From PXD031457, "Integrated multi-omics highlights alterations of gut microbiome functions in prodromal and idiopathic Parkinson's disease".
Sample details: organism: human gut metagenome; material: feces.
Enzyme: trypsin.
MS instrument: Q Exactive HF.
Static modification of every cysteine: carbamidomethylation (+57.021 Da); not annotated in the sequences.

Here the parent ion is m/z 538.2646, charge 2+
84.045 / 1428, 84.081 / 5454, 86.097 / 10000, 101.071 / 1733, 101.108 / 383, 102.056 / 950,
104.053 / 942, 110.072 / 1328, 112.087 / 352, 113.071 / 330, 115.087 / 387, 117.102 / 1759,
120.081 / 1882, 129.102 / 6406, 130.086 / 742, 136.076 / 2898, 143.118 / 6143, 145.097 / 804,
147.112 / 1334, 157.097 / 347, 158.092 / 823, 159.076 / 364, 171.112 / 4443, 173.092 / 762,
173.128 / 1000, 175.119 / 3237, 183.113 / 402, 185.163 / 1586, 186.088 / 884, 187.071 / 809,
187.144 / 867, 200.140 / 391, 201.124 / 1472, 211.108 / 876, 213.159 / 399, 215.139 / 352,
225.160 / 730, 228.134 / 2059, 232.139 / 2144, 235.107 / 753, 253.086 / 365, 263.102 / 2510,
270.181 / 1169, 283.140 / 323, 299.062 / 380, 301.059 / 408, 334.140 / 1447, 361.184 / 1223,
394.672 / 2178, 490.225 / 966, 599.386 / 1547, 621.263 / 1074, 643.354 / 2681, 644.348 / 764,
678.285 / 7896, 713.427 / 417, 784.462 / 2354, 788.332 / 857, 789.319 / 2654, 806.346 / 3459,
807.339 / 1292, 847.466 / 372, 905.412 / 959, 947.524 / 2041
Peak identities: y1+ 175.119 | y2+ 232.139 | y3+ 361.184 | y4+ 490.225 | y5+ 621.263 | y6+ 678.285 | y7+ 806.346 | y8+ 905.412 | b2+ 171.112 | b3+ 270.181 | y1-NH3+ 158.092 | y7-H2O+ 788.332 | y7-NH3+ 789.319 | y7-H2O++ 394.672 | a2+ 143.118 | int. EG-CO 159.076 | int. LV-CO 185.163 | int. QG 186.088 | int. EG 187.071 | int. VQ-CO 200.140 | int. LV 213.159 | int. VQ 228.134 | imm(E-H2O) 84.045 | imm(L/I) 86.097 | imm(Q) 101.071 | imm(E) 102.056 | imm(M) 104.053 | imm(R-NH3) 112.087 | y7+ iso1 807.339
Matches:
- GLVQGMEEGR | confident
Modified residues: none; Elemental formula: C43H74N14O16S; Share of listed intensity explained: 57%; Observed mass: 1074.515 Da